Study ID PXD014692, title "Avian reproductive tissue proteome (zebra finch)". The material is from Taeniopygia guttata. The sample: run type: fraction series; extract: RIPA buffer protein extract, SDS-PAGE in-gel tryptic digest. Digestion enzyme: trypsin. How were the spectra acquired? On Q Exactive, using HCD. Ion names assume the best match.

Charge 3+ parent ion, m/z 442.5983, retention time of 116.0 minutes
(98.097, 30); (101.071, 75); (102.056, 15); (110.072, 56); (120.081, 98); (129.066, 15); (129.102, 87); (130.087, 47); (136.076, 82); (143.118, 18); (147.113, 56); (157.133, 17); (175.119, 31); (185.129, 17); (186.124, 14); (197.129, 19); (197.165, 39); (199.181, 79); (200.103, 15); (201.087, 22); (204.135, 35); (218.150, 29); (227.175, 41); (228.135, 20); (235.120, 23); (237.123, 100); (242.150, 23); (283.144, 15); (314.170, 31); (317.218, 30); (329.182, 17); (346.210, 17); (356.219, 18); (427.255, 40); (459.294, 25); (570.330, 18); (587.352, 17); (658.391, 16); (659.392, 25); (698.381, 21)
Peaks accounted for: 101.07 (Q immonium), 102.06 (E immonium), 129.10 (y1-H2O), 130.09 (y1-NH3), 147.11 (y1), 199.18 (a2), 218.15 (y2), 227.18 (b2), 314.17 (int IEA), 329.18 (y3-NH3), 346.21 (y3), 356.22 (b3), 427.26 (b4), 459.29 (y4), 570.33 (y5-NH3), 587.35 (y5), 698.38 (y6-NH3)
Peptide candidates:
1. LIEALAQQLQAK: 99%
Chemical formula: C59H104N16O18 | Monoisotopic mass: 1324.7715 Da | Intensity explained: 46% | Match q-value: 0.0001 | Order not fixed by the main ion series: L5-Q7